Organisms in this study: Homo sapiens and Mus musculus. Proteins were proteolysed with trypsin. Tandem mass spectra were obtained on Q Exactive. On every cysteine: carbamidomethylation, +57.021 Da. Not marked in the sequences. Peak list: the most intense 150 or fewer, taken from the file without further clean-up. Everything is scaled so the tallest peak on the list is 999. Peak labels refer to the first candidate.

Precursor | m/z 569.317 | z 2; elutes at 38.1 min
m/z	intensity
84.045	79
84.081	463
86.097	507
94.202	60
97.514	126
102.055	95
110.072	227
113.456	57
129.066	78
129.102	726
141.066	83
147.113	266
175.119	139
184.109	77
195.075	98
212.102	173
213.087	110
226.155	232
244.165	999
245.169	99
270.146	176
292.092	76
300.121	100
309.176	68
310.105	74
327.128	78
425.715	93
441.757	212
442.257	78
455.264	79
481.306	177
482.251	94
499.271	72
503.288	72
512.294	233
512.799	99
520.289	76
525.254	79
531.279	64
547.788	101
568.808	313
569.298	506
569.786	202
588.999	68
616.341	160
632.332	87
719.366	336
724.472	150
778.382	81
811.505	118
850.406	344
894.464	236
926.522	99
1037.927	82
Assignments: 147.113: y1, 244.165: y2, 724.472: y7, 811.505: y8, 926.522: y9, 512.294: y10^2+, 212.102: b2, 327.128: b3, 894.464: b9, 129.102: y1-H2O, 226.155: y2-H2O, 455.264: y9-NH3^2+, 503.288: y10-H2O^2+, 195.075: b2-NH3, 310.105: b3-NH3, 184.109: a2, 84.081: Imm-K-NH3, 86.097: Imm-L/I, 245.169: y2 iso1, 512.799: y10^2+ iso1
Peptide: NPDSPAKAIPK
Match probability: 0.99
PTMs: none | Monoisotopic mass: 1136.6190 Da | Matched intensity: 51% | From protein: Small ribosomal subunit protein uS15m (MRPS15, P82914) | Organism: Homo sapiens | Order not fixed by the main ion series: P5-I9